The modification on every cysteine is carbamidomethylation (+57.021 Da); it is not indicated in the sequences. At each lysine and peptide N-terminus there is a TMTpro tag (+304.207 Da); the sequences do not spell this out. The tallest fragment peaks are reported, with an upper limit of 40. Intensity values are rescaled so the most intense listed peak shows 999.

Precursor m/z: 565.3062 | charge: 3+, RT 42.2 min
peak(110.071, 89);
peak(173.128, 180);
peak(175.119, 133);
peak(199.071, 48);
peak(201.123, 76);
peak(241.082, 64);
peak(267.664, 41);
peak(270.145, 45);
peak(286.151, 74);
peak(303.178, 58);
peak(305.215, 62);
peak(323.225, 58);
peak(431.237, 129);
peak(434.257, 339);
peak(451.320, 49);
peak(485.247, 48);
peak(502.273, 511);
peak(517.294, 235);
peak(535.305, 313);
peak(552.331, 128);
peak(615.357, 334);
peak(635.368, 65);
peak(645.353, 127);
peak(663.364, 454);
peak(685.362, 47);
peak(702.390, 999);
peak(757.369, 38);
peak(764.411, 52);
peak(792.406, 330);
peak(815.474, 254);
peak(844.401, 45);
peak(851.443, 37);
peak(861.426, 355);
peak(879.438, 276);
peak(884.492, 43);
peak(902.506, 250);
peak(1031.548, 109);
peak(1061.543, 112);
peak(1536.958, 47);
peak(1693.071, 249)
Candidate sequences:
* ETQESLSLAQQR: 0.99
Molecular formula: C64[13C]7H121N19[15N]2O26; Calculated mass: 1692.8967 Da; Protein match: PTPRF interacting protein alpha 2 (Ppfia2, A0A8I6AM56); Location: 51-62; Taxon: Rattus norvegicus; Observed mass: 1692.897 Da; Residues whose order the peaks leave open: none
Assigned peaks: 173.128 internal-SL-CO; 175.119 y1; 201.123 internal-SL; 286.151 y2-NH3; 303.178 y2; 305.215 intact tag; 431.237 y3; 434.257 b1; 485.247 y4-NH3; 502.273 y4; 517.294 b2-H2O; 535.305 b2; 615.357 y5; 635.368 a3; 645.353 b3-H2O; 663.364 b3; 685.362 y6-NH3; 702.390 y6; 764.411 a4; 792.406 b4; 815.474 y7; 851.443 a5; 861.426 b5-H2O; 879.438 b5; 884.492 y8-H2O; 902.506 y8; 1031.548 y9; 1061.543 b7-H2O

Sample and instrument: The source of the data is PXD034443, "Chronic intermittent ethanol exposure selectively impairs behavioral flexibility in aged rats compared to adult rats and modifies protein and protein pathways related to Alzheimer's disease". The sample was obtained from Rattus norvegicus. Sample conditions: material: hippocampus; time: young adult (8 weeks old at start); tmt mix: ethanol gavage and water gavage rats; fraction: 13. Enzyme: trypsin. The mass spectrometer was Q Exactive HF.